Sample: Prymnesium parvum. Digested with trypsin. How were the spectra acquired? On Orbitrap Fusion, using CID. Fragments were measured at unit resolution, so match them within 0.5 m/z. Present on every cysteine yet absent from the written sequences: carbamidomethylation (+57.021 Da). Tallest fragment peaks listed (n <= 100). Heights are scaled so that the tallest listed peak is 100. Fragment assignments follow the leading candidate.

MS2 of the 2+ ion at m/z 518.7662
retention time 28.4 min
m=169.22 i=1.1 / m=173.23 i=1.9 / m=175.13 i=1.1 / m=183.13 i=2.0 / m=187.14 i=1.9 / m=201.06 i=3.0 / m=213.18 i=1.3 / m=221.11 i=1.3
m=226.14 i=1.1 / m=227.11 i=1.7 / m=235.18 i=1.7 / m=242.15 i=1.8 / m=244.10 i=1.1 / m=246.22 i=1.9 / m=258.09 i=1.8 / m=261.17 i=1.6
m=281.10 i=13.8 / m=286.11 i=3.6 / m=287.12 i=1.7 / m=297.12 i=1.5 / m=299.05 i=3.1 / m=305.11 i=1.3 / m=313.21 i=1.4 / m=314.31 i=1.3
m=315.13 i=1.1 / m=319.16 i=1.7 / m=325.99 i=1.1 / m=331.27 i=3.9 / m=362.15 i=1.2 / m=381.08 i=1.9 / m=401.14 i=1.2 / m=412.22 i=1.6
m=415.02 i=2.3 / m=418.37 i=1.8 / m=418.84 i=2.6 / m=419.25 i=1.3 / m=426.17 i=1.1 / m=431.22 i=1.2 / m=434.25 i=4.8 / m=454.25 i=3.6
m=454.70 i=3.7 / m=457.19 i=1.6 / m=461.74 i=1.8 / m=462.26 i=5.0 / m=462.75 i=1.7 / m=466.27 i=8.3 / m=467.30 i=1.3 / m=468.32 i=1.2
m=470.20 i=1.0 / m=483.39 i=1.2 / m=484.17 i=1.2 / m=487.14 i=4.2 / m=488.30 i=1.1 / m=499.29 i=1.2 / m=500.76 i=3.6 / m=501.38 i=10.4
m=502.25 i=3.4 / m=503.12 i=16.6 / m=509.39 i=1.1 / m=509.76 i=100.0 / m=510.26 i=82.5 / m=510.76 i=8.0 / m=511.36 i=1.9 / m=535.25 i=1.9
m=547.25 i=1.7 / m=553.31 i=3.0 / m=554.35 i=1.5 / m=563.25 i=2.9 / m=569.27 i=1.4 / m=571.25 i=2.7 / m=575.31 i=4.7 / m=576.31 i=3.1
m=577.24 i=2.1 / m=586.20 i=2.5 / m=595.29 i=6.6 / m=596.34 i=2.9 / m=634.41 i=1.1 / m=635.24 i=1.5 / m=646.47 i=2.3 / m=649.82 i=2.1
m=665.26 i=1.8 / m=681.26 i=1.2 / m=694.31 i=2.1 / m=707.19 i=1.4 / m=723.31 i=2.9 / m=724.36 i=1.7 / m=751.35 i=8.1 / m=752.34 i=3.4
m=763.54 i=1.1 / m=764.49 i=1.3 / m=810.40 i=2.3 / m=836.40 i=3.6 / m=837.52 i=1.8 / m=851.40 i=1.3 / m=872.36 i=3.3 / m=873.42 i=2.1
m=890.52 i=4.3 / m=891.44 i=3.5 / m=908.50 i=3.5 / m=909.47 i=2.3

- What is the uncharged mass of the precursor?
  1035.518 Da, i.e. (m/z − 1.00728) × 2.

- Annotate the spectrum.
  466.27 = y4 | 595.29 = y5 | 723.31 = y6 | 836.40 = y7 | 418.84 = y7 2+ | 201.06 = b2 | 571.25 = b5 | 553.31 = b5-H2O | 872.36 = b8-H2O | 509.76 = parent-H2O 2+ | 467.30 = y4 iso1 | 596.34 = y5 iso1 | 724.36 = y6 iso1 | 837.52 = y7 iso1

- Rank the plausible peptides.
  {"EALKEFGDK": 0.99}

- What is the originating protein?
  Geranylgeranyl diphosphate synthase (AB1Y20_020703, A0AB34JU98), residues 309 to 317.

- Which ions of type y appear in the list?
  y4, y5, y6 and y7.